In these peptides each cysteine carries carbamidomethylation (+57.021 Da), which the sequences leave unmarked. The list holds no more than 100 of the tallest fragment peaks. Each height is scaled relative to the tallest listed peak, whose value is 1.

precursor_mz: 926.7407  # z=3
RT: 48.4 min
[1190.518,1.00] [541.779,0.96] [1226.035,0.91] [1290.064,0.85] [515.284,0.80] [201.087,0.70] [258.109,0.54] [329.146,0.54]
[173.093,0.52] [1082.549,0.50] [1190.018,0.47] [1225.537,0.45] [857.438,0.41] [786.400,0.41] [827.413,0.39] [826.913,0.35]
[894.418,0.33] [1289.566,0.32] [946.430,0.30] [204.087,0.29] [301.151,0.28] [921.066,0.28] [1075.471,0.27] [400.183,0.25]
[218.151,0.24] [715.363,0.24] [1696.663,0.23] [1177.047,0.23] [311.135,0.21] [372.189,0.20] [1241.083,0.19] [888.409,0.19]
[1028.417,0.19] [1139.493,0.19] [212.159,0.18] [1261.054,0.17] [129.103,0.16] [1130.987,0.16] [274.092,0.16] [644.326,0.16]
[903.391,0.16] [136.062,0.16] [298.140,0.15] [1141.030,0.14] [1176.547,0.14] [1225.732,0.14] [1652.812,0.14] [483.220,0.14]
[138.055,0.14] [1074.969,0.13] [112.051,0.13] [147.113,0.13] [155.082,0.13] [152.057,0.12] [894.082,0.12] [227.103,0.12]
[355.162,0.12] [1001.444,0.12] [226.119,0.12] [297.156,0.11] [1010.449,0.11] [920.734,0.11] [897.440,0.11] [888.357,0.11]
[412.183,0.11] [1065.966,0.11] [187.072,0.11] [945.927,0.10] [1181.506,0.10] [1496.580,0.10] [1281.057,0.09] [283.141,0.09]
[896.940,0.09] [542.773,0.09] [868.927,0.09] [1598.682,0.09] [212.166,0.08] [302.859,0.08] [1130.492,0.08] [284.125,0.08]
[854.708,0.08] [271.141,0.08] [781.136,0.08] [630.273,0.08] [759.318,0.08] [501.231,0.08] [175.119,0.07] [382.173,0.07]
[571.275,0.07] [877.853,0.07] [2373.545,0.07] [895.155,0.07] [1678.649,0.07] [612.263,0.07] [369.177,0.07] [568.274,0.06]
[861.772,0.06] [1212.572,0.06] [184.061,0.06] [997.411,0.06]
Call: AEGAATEEEGT[+79.9663]PKESEPQAAAEPAEAK
Certainty: 99%
Modifications: phosphorylation on T11
Bond coverage: 17 of 26
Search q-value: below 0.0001
Precursor neutral mass: 2777.200 Da
Stretches of unproven order: A1-E2, G10-T11, P12-E16, P17-Q18, P23-E25
Annotated peaks: 129.103 y1-H2O | 147.113 y1 | 173.093 a2 | 187.072 int EG | 201.087 b2 | 218.151 y2 | 226.119 int PQ | 227.103 int EP | 258.109 b3 | 271.141 int QAA | 297.156 int PQA | 298.140 int AEP | 301.151 a4 | 311.135 b4-H2O | 329.146 b4 | 355.162 int EPQ | 369.177 int AAEP | 372.189 a5 | 382.173 b5-H2O | 400.183 b5 | 483.220 b6-H2O | 501.231 b6 | 515.284 y5 | 541.779 y11^2+ | 568.274 int PQAAAE | 571.275 int PKESE | 612.263 b7-H2O | 630.273 b7 | 644.326 y6 | 715.363 y7 | 759.318 b8 | 786.400 y8 | 826.913 y16^2+ | 827.413 y16^2+ M+1 | 857.438 y9 | 888.357 b9 | 894.082 prec-H3PO4^3+ | 894.418 prec-H3PO4^3+ M+1 | 896.940 y18-H3PO4^2+ | 897.440 y18-H3PO4^2+ M+1 | 920.734 prec-H2O^3+ | 921.066 prec-NH3^3+ | 945.927 y18^2+ | 1001.444 y19-H2O^2+ | 1010.449 y19^2+ | 1028.417 b11-H3PO4 | 1065.966 y20-H2O^2+ | 1074.969 y20^2+ | 1075.471 y20^2+ M+1 | 1082.549 y11 | 1130.492 y21-H2O^2+ | 1130.987 y21-NH3^2+ | 1139.493 y21^2+ | 1141.030 y22-H3PO4^2+ | 1176.547 y23-H3PO4^2+ | 1177.047 y23-H3PO4^2+ M+1 | 1181.506 y22-NH3^2+ | 1190.018 y22^2+ | 1190.518 y22^2+ M+1 | 1225.537 y23^2+ | 1226.035 y23^2+ M+1 | 1261.054 y24^2+ | 1289.566 y25^2+ | 1290.064 y25^2+ M+1 | 1598.682 b16-H3PO4 | 1652.812 y16 | 1678.649 b16-H2O | 1696.663 b16

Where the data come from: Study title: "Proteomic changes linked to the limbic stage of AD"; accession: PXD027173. Source species: Homo sapiens. The sample: material: brain tissue, entorhinal cortex; clinical group: Alzheimer's disease (Braak stage III-IV); extract: Fe(III)-IMAC phosphopeptide enrichment. The peptides result from digestion with trypsin. How were the spectra acquired? On Q Exactive HF, using HCD.